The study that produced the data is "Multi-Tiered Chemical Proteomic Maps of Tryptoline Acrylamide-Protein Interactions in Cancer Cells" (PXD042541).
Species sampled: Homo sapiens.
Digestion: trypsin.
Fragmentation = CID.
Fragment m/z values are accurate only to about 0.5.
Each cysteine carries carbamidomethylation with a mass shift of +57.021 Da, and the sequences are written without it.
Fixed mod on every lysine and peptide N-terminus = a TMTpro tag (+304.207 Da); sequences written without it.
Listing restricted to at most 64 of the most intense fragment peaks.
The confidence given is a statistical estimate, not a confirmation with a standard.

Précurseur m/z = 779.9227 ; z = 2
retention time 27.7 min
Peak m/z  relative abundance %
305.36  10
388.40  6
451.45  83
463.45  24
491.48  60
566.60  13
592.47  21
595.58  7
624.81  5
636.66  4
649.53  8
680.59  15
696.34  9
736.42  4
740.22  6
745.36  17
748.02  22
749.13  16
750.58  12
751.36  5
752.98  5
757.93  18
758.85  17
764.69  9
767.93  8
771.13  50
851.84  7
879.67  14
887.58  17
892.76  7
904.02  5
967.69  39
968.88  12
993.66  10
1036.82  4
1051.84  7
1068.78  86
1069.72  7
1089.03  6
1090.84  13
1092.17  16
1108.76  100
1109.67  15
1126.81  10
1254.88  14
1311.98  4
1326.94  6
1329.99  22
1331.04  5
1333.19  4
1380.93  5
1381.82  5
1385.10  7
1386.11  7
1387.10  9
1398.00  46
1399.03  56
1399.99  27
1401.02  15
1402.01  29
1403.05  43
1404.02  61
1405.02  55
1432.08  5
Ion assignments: y1 451.45, a1 463.45, b1 491.48, y2 566.60, b2 592.47, b3 649.53, y3 680.59, a4 750.58, p-H2O²⁺ 771.13, b5 879.67, y5-H2O 892.76, y6 967.69, y6 iso1 968.88, b6 993.66, y7 1068.78, y7 iso1 1069.72, b7 1108.76, b7 iso1 1109.67
Interpretation: WTGETNDK
Confidence: 0.99
Other possibilities: none
PTMs: only the fixed ones; Chemical formula: C56[13C]14H109N13[15N]4O22; Calculated mass: 1557.8284 Da; Error: +1.6 ppm; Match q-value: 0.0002; From protein: Polycomb protein SUZ12 (SUZ12, Q15022); Protein positions: 361-368; Species: Homo sapiens; Observed mass: 1557.831 Da